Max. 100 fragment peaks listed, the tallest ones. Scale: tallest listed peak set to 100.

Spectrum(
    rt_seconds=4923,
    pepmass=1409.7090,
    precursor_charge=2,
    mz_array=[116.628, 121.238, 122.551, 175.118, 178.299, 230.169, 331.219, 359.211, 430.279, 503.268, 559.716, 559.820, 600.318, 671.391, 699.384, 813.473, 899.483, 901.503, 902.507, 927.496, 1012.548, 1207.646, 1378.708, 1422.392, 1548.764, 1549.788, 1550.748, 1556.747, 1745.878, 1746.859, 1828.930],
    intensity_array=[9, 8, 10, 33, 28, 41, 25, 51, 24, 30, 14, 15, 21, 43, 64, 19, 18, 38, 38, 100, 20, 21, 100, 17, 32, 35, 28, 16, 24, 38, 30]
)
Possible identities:
- [TMT6plex]-ESGPVLDM[Oxidation]PVPSSFNDITQEAALR [good]
Monoisotopic mass: 2817.4058 Da
Error: -0.8 ppm
Intensity explained: 55%
Species: Mus musculus
Observed mass: 2817.403 Da
Peak labels: y1 175.118 | cleaved tag 230.169 | a1 331.219 | b1 359.211 | y4 430.279 | b3 503.268 | b4 600.318 | a5 671.391 | b5 699.384 | y8 901.503 | y8 iso1 902.507 | b7 927.496 | y14 1548.764

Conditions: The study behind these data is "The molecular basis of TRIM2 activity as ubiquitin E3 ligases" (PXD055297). The study covers Homo sapiens and Mus musculus. Experimental condition: method: TMT isobaric labelling, high pH reversed-phase fractionation, nanoLC-MS/MS DDA; fraction: fraction 10. Enzyme used for proteolysis: trypsin. For these spectra the fragmentation method was HCD.